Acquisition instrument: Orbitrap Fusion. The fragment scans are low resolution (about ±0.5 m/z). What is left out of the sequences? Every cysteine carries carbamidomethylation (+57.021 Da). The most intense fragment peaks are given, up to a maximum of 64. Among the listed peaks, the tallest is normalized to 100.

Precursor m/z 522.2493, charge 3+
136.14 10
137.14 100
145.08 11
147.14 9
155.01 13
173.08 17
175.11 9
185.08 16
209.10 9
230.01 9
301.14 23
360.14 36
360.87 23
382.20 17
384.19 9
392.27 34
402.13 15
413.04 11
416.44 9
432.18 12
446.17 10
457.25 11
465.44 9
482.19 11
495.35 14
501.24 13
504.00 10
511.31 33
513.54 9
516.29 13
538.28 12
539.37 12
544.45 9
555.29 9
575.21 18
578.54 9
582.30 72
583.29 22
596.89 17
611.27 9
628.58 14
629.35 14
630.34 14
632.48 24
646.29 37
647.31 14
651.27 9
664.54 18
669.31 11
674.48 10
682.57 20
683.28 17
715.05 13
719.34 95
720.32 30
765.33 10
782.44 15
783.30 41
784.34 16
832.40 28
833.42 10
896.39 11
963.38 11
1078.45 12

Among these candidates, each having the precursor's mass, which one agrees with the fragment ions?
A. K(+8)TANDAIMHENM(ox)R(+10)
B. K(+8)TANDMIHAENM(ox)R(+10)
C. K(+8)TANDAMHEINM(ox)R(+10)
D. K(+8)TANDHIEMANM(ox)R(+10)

Choice B, K(+8)TANDMIHAENM(ox)R(+10).

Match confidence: 0.99
Explained peaks:
m/z 185.08: y1
m/z 392.27: y6^2
m/z 446.17: y3
m/z 516.29: p-18^3
m/z 538.28: b5
m/z 575.21: y4
m/z 646.29: y5
m/z 647.31: y5 isotope
m/z 651.27: b6-18
m/z 664.54: y11^2
m/z 669.31: b6
m/z 715.05: y12^2
m/z 765.33: y6-18 or b7-17
m/z 782.44: b7
m/z 783.30: y6
m/z 784.34: y6 isotope
m/z 896.39: y7